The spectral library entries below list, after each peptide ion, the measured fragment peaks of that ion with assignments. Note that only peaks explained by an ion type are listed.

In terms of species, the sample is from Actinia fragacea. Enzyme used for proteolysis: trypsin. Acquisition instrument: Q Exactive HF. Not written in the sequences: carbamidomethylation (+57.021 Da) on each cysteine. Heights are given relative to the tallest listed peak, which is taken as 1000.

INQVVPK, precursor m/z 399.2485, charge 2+
101.07(84) "imm Q"
129.10(332) "y1-H2O"
130.09(124) "y1-NH3"
147.11(238) "y1"
200.14(82) "a2"
211.11(117) "b2-NH3"
226.15(158) "y2-H2O"
228.13(237) "b2"
244.16(1000) "y2"
327.20(60) "internal-QVV"
342.18(441) "internal-NQV"
343.23(227) "y3"
356.19(97) "b3"
441.24(160) "internal-NQVV"
442.30(74) "y4"
553.33(85) "y5-NH3"
570.36(103) "y5"
667.38(106) "y6-NH3"
684.40(383) "y6"
Chance of being right: 99%